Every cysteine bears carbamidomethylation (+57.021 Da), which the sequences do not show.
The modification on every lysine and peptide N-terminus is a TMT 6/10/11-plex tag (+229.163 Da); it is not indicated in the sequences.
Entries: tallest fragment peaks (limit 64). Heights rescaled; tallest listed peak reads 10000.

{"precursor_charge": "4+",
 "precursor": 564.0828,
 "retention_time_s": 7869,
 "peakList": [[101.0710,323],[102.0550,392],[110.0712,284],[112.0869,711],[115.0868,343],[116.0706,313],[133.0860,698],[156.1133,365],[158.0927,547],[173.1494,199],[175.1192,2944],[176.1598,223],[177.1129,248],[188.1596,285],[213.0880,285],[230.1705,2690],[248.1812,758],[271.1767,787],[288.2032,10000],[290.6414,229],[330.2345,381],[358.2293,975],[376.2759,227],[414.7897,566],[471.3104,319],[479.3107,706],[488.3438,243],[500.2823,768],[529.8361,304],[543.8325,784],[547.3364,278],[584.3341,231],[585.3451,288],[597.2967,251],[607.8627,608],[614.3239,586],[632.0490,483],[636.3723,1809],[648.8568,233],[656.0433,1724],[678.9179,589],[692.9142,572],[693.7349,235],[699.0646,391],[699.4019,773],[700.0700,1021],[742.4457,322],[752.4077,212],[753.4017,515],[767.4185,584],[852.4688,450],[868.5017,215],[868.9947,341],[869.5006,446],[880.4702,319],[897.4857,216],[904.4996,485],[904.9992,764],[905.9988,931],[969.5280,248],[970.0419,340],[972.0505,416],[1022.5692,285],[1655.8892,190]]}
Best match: QLKEEQGLVRNPDLR (prob. 0.99)
Mods: only the fixed ones; Theoretical neutral mass: 2252.3007 Da; Precursor mass error: +0.6 ppm; Bonds covered: 13 of 14; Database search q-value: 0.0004; Order not fixed by the main ion series: P12-D13
What each peak is: 175.12: y1, 288.20: y2, 500.28: y4, 614.32: y5, 869.50: y7, 584.33: y10 2+, 648.86: y11 2+, 358.23: b1, 471.31: b2, 414.79: b3 2+, 479.31: b4 2+, 543.83: b5 2+, 607.86: b6 2+, 636.37: b7 2+, 692.91: b8 2+, 742.45: b9 2+, 547.34: b10 3+, 585.35: b11 3+, 656.04: b13 3+, 693.73: b14 3+, 158.09: y1-NH3, 271.18: y2-NH3, 597.30: y5-NH3, 753.40: y6-NH3, 852.47: y7-NH3, 1022.57: y9-NH3, 330.23: a1, 213.09: PD internal, 101.07: immonium Q, 102.06: immonium E, 112.09: immonium R-NH3, 230.17: intact tag

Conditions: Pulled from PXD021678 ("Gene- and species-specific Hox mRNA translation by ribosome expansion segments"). Derived from Mus musculus. Experimental condition: strain: C3H/10T1/2; material: cell lysate; extract: 4xS1m aptamer RNA pulldown, RNase A eluate. The digestion used trypsin. Data were collected with HCD fragmentation on LTQ Orbitrap Elite.